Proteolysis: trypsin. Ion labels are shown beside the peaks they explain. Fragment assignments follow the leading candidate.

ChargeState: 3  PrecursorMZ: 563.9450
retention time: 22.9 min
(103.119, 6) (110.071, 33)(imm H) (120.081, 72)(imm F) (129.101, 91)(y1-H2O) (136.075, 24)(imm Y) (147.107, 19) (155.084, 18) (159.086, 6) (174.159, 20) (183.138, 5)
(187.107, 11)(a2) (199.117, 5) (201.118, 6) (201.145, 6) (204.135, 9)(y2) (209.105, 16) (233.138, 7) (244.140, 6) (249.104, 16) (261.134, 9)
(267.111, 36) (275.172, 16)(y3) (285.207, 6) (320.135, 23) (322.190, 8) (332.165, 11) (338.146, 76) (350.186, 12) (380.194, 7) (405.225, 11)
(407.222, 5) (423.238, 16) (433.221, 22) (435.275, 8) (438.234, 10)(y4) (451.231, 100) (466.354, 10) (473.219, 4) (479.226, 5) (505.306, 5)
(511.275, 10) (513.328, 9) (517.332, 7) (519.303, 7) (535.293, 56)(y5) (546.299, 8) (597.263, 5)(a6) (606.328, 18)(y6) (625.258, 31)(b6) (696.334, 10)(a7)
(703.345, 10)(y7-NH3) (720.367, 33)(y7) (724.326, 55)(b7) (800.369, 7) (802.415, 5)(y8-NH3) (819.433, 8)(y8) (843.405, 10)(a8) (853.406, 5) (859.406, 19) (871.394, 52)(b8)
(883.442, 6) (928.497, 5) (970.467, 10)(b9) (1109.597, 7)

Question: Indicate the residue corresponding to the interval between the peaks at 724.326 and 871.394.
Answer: A difference of 147.068 is observed; it matches phenylalanine (F), residue mass 147.068.

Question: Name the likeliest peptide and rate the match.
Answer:
#1 DVSHGEVFVNAPYAGK, 99%

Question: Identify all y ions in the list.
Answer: y2, y3, y4, y5, y6, y7 and y8.

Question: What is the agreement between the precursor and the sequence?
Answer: Calculated m/z: 563.9459; error: -1.6 ppm.